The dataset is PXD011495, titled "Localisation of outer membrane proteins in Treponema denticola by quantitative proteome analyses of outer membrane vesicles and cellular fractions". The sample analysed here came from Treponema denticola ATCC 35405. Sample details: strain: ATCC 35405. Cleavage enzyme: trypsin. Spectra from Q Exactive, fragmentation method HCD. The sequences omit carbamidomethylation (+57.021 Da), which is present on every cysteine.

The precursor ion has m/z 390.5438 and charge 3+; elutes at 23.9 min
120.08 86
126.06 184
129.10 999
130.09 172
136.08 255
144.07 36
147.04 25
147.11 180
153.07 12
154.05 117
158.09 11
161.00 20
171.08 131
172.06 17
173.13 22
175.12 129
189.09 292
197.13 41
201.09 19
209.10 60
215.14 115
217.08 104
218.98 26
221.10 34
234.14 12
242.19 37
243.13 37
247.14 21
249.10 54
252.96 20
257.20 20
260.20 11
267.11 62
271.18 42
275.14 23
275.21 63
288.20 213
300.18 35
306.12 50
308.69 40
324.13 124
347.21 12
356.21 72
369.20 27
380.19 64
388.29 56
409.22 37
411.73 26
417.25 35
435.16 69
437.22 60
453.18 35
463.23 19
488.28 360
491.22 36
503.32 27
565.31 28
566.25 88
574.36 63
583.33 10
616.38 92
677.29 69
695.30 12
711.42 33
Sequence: SELEHADIKK
Estimated probability: 99%
Close rivals: nothing close
Theoretical neutral mass: 1168.6088 Da; Error: +0.7 ppm; Matched intensity: 45%; Bond coverage: 7 of 9; Measured neutral mass: 1168.610 Da; Residues whose order the peaks leave open: S1-E2, L3-E4
Explained peaks:
mz,ion
129.10,y1-H2O
189.09,a2
147.11,y1
130.09,y1-NH3
324.13,internal HAD
217.08,b2
356.21,y6++
380.19,internal LEH
574.36,y5
275.21,y2
437.22,internal HADI
388.29,y3
453.18,internal EHAD
711.42,y6
503.32,y4
411.73,y7-H2O++
257.20,y2-H2O
347.21,y6-H2O++